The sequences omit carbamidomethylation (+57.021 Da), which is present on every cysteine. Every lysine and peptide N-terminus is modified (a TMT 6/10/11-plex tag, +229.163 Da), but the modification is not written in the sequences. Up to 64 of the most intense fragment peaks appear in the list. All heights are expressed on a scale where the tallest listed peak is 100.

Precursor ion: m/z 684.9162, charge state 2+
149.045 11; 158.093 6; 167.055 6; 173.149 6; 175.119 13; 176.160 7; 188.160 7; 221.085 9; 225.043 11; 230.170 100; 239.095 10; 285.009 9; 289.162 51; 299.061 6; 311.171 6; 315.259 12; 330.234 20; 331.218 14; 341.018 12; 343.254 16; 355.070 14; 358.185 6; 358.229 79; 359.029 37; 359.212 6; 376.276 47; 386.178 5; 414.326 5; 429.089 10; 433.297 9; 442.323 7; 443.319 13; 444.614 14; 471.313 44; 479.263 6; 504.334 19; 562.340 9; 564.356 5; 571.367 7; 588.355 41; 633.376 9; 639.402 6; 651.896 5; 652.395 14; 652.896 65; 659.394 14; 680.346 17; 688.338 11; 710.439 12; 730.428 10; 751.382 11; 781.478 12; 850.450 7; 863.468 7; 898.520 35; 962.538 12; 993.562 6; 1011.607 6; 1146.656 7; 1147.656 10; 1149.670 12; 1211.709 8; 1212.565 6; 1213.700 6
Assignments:
- tag ion, 230.170
- int PAAA, 311.171
- a(1), 330.234
- b(1), 358.229
- y(1), 376.276
- a(2), 443.319
- b(2), 471.313
- y(3), 588.355
- b(4), 639.402
- y(4), 659.394
- b(5), 710.439
- y(5), 730.428
- b(6), 781.478
- y(7), 898.520
- b(8), 993.562
- y(8), 1011.607
Call: QLPAAAPDK [very strong]
Elemental formula: C56[13C]8H107N13[15N]2O17 | Calculated mass: 1367.8178 Da | Error: +0.0 ppm | Intensity explained: 44% | Bonds covered: 6 of 8 | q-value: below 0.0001 | Observed mass: 1367.818 Da | Order not shown by the fragments: P3-A4, P7-D8

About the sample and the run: Sampled organism(s): Rattus norvegicus. Sample conditions: strain: INS-1E; material: cell lysate; medium: Krebs-Ringer bicarbonate HEPES buffer; multiplexed conditions: high glucose 16.7 mM and low glucose 2.5 mM at 5, 30 and 60 min. Digested with trypsin. The mass spectrometer was LTQ Orbitrap Elite.